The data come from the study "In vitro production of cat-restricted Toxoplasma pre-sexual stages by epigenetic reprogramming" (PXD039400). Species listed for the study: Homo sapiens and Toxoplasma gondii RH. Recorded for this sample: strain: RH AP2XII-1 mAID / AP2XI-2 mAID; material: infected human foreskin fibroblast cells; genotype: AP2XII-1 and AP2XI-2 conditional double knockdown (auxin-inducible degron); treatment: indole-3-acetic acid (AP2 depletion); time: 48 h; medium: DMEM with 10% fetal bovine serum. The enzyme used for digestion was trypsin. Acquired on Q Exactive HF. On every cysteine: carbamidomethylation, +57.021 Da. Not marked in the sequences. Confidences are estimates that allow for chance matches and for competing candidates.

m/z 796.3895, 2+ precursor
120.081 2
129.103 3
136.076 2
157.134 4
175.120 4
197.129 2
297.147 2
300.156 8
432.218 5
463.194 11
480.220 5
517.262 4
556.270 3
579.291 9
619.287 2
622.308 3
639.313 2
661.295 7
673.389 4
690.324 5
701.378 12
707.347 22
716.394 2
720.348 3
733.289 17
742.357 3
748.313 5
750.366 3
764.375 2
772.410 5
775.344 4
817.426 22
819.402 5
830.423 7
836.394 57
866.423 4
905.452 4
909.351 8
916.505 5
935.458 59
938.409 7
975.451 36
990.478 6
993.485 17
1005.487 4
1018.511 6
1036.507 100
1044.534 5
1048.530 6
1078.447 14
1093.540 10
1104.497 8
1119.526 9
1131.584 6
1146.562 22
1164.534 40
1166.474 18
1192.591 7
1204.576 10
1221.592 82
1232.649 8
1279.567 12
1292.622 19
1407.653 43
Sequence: AIDAGQTVEQVW(+31.99)SR
ID confidence: 90%
Also possible: none found
Calculated monoisotopic mass: 1590.7638 Da | Cleavages seen: 10 of 13 | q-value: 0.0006 | Order not shown by the fragments: A1-I2, G5-Q6, W12-S13
Peak identities: a2 (157.13), y1 (175.12), b3 (300.16), y3-NH3 (463.19), y3 (480.22), b6 (556.27), y4 (579.29), b7-H2O (639.31), y5-NH3 (690.32), y5 (707.35), y6 (836.39), y7 (935.46), y8 (1036.51), y9-H2O (1146.56), y10-NH3 (1204.58), y10 (1221.59), y11 (1292.62), y12 (1407.65)